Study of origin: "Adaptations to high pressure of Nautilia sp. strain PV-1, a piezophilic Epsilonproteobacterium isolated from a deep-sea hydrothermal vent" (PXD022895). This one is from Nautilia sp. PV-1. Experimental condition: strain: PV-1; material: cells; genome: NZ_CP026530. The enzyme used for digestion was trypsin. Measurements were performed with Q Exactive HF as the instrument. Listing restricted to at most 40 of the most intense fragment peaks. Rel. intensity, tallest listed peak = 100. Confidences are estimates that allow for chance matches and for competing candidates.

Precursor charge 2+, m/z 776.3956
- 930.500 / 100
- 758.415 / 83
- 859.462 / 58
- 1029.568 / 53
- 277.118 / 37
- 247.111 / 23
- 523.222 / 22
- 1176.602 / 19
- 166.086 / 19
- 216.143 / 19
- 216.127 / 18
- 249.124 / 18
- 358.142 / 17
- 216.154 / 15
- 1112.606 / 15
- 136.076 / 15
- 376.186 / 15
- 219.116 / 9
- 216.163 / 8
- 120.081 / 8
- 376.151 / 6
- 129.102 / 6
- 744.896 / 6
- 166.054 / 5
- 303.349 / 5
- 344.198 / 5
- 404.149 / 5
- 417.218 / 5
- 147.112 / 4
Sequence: FEVM[+15.9949]VATPTLSNAR, probability 90%
Mods: oxidation on M4
Mass error: +0.2 ppm
Bonds covered: 6 of 13
Protein match: Ribonucleoside-diphosphate reductase (NAMH_0403, B9L868)
Residues: 216-229
Precursor neutral mass: 1550.777 Da
Stretches of unproven order: F1-E2, P8-R14
Fragment annotation: 758.415 is y7, 859.462 is y8 +T, 930.500 is y9 +A, 1029.568 is y10 +V, 1176.602 is y11 +M[+15.9949], 277.118 is b2 +FE, 376.186 is b3 +V, 523.222 is b4 +M[+15.9949], 1112.606 is y11-CH4SO, 249.124 is a2, 219.116 is internal VM[+15.9949]-CO, 247.111 is internal VM[+15.9949], 358.142 is internal EVM[+15.9949]-H2O, 376.151 is internal EVM[+15.9949], 417.218 is internal VM[+15.9949]VA, 120.081 is immonium F